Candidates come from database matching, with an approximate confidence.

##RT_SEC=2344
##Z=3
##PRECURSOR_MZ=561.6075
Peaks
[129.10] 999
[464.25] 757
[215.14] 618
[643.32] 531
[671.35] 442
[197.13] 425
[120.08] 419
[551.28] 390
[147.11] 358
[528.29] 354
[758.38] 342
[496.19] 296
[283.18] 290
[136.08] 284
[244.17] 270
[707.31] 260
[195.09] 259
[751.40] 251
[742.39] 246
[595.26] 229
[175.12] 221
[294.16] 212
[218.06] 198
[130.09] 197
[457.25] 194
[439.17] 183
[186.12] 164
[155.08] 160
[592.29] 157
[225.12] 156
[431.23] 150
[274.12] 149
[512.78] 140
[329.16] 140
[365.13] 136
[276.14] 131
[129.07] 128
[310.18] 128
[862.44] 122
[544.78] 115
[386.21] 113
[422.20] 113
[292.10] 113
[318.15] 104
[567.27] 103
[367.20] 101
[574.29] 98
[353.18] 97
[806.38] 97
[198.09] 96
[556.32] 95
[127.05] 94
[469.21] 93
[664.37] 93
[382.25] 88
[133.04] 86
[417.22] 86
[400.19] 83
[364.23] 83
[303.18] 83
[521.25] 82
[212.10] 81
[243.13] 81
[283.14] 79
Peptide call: DWHGVPGKVDAAM[Oxidation]AGR (confidence 90%)
Modifications: oxidation on M13; Theoretical neutral mass: 1681.7995 Da; Precursor mass error: +0.7 ppm; Cleavages seen: 9 of 15
Fragment assignments:
| m/z | ion |
|---|---|
| 175.12 | y1 |
| 274.12 | a2 |
| 303.18 | y3 |
| 386.21 | y4-CH4SO |
| 439.17 | b3 |
| 457.25 | y5-CH4SO |
| 496.19 | b4 |
| 512.78 | y11-CH4SO++ |
| 521.25 | y5 |
| 528.29 | y6-CH4SO |
| 544.78 | y11++ |
| 567.27 | a5 |
| 592.29 | y6 |
| 595.26 | b5 |
| 643.32 | y7-CH4SO |
| 707.31 | y7 |
| 742.39 | y8-CH4SO |
| 806.38 | y8 |

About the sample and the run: Proteolytic enzyme: trypsin. Instrument used: Q Exactive.